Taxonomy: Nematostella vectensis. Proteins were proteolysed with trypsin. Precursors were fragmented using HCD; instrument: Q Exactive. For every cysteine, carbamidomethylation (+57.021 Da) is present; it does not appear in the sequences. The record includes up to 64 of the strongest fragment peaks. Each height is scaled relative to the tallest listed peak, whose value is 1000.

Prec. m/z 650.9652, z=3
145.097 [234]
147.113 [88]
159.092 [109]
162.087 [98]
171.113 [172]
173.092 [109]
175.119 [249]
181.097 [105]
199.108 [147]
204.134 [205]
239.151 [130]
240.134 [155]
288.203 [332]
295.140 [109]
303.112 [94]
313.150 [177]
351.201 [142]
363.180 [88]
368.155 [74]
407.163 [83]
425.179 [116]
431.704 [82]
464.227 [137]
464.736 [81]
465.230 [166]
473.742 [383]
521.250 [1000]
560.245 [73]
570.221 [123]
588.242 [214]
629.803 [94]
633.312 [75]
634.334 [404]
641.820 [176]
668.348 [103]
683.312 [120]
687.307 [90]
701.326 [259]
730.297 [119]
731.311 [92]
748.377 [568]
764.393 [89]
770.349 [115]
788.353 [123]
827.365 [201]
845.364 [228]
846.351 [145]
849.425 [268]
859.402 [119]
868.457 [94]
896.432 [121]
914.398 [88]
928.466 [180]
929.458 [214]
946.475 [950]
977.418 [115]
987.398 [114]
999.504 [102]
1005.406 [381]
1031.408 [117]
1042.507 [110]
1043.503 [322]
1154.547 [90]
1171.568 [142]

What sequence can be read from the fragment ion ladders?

The neutral mass is 1949.874 Da for the 3+ precursor at m/z 650.9652.

The y series goes from the C-terminus, and its starting value is water plus a proton (19.018):
y1 175.119: +156.101 = R
y3 363.180: +188.061 = perhaps G + M, or S + T (order unknown)
y4 464.227: +101.047 = T
y5 521.250: +57.023 = G
y6 634.334: +113.084 = L/I
y7 748.377: +114.043 = N
y8 849.425: +101.048 = T
y9 946.475: +97.050 = P
Whole peptide (MH+) minus the last y ion: 1004.41 = a stretch of undetermined residues

The b-ion series, read from the N-terminus, with a start of 1.007 (one proton):
b? 368.155: +367.148 = a stretch of undetermined residues
b? 425.179: +57.024 = G
b? 588.242: +163.063 = Y
b? 701.326: +113.084 = L/I
b? 788.353: +87.027 = S
b? 1005.406: +217.053 = perhaps C(+57.02) + G (order unknown)

These steps get as far as <gap 367.148>GYLS<gap 217.053>PTNLGT<gap 188.061>R, leaving the gaps open. Each L may be isoleucine.

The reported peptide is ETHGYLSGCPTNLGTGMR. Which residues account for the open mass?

ETH weighs 367.149, for the gap of 367.148.
GC(cam) weighs 217.052, for the gap of 217.053.
GM weighs 188.062, for the gap of 188.061.
Its calculated mass is 1949.872 Da, and the precursor gives 1949.874.

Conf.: 0.99
Peaks accounted for:
mz,ion
175.119,y1
363.180,y3
464.227,y4
521.250,y5
634.334,y6
748.377,y7
849.425,y8
946.475,y9
473.742,y9++
368.155,b3
425.179,b4
588.242,b5
701.326,b6
788.353,b7
1005.406,b9
928.466,y9-H2O
929.458,y9-NH3
464.736,y9-H2O++
465.230,y9-NH3++
407.163,b4-H2O
683.312,b6-H2O
770.349,b7-H2O
827.365,b8-H2O
987.398,b9-H2O
560.245,a5
977.418,a9
171.113,int. LG
181.097,int. PT-H2O
199.108,int. PT
295.140,int. PTN-H2O
313.150,int. PTN